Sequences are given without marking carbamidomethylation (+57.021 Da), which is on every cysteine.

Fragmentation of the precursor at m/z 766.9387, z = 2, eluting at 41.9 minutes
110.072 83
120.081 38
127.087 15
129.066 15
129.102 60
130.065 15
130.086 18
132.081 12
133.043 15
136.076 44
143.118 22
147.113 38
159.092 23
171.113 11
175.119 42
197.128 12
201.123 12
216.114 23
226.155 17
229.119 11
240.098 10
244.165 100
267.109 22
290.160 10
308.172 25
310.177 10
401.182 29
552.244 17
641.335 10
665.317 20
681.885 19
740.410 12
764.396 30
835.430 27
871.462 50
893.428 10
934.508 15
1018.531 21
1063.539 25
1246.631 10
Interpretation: AVHEDIVAVELLPK
Conf.: confident
Could also be: n/a
Bond coverage: 8 of 13
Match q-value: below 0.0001
Protein's organism: Homo sapiens
Observed mass: 1531.863 Da
Residues the ladder does not order: A1-V2, E4-D5, I6-V7, V9-E10
Fragment ions:
110.07,imm H
129.10,y1-18
130.09,y1-17
143.12,a2
147.11,y1
171.11,b2
201.12,internal DI-28
226.16,y2-18
229.12,internal DI
244.17,y2
267.11,internal HE
290.16,b3-18
308.17,b3
552.24,b5
681.89,y12^2
764.40,b7
835.43,b8
1063.54,b10

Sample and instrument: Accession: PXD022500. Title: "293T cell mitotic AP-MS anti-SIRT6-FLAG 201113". Organism: Homo sapiens. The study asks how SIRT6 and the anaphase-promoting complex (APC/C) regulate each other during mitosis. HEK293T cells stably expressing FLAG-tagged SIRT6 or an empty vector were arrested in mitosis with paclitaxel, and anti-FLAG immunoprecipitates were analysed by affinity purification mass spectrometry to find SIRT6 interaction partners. Experimental condition: strain: HEK293T; material: cells; treatment: paclitaxel (mitotic arrest); time: mitosis; medium: DMEM with 10% fetal bovine serum; extract: anti-FLAG immunoprecipitation, in-gel digest. Digestion was done with trypsin. These are HCD spectra acquired on Q Exactive HF.